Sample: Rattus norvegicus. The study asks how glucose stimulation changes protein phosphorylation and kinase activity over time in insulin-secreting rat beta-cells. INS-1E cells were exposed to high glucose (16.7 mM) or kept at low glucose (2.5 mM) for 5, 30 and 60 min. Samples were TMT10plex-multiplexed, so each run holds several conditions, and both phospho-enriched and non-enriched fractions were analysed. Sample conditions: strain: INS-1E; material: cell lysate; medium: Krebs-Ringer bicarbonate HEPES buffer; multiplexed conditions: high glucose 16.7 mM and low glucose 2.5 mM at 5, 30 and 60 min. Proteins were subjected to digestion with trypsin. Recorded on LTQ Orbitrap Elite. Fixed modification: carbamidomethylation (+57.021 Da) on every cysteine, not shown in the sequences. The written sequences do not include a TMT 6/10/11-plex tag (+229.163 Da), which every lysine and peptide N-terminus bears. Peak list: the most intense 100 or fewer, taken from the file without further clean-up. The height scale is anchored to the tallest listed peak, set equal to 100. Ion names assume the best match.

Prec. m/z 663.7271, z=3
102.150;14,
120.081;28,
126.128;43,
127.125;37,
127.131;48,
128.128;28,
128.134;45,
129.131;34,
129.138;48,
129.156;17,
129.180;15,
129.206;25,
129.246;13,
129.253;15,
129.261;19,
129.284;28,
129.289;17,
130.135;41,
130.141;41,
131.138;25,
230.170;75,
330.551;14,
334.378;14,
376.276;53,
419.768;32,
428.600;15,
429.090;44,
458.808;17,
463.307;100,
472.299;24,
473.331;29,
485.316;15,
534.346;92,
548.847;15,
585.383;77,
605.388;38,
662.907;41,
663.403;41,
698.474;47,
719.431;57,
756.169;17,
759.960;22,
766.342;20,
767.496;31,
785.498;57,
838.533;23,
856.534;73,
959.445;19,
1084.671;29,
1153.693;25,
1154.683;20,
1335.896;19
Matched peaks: 376.28 -> y1 | 463.31 -> y2 | 534.35 -> y3 | 605.39 -> y4 | 719.43 -> y5 | 472.30 -> b2 | 585.38 -> b3 | 698.47 -> b4 | 785.50 -> b5 | 856.53 -> b6 | 767.50 -> b5-H2O | 838.53 -> b6-H2O | 230.17 -> cleaved tag | 126.13 -> reporter | 127.13 -> reporter | 127.13 -> reporter | 128.13 -> reporter | 128.13 -> reporter | 129.13 -> reporter | 129.14 -> reporter | 130.14 -> reporter | 130.14 -> reporter | 131.14 -> reporter
Top hit: ELLLSAIDSVNAASK
Conf.: 99%
Molecular formula: C82[13C]8H155N19[15N]2O28
Calculated monoisotopic mass: 1988.1560 Da
Mass error: +1.8 ppm
Share of listed intensity explained: 64%
Backbone bonds with an ion: 10 of 14
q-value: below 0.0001
Protein: Nucleolar protein 1 (Nop2, D4ACW1)
Residues whose order the peaks leave open: E1-L2, I7-V10